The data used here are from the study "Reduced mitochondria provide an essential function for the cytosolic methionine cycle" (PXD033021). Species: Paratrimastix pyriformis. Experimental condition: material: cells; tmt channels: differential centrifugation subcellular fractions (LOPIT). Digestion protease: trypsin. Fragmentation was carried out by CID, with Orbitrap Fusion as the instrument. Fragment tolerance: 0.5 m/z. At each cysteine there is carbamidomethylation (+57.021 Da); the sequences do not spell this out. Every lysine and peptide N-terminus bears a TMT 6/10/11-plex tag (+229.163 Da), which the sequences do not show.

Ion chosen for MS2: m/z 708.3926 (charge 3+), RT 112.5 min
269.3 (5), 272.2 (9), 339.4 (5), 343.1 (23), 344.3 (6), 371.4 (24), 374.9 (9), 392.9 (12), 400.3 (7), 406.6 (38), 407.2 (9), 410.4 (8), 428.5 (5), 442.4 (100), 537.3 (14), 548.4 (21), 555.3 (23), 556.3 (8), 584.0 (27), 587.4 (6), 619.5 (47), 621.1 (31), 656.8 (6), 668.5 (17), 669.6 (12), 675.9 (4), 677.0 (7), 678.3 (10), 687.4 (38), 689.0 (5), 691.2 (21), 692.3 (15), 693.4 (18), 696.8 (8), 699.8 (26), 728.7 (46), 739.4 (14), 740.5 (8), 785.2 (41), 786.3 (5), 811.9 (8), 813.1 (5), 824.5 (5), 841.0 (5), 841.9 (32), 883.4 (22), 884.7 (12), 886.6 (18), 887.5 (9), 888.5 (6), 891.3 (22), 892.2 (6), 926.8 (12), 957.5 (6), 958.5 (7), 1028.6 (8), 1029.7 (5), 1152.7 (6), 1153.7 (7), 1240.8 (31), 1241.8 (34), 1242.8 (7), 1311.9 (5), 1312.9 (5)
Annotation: 272.2 = y2, 343.1 = y3, 442.4 = y4, 555.3 = y5, 668.5 = y6, 739.4 = y7, 886.6 = y8, 957.5 = y9, 1028.6 = y10, 1240.8 = y12, 621.1 = y12(2+), 400.3 = b2, 537.3 = b3, 371.4 = b5(2+), 406.6 = b6(2+), 883.4 = b7, 548.4 = b9(2+), 584.0 = b10(2+), 619.5 = b11(2+), 728.7 = b13(2+), 785.2 = b14(2+), 841.9 = b15(2+), 891.3 = b16(2+), 926.8 = b17(2+), 556.3 = y5 isotope, 740.5 = y7 isotope, 887.5 = y8 isotope, 1029.7 = y10 isotope
Candidate: VAHM(+15.99)GAAPDAAFALLVAPR
Confidence: 99%
Mods: oxidation on M4; Intensity explained: 65%; Bond coverage: 14 of 18; Protein match: Aminoacyl-histidine dipeptidase (PAPYR_5756, A0ABQ8UM35); Species: Paratrimastix pyriformis; Neutral mass: 2122.156 Da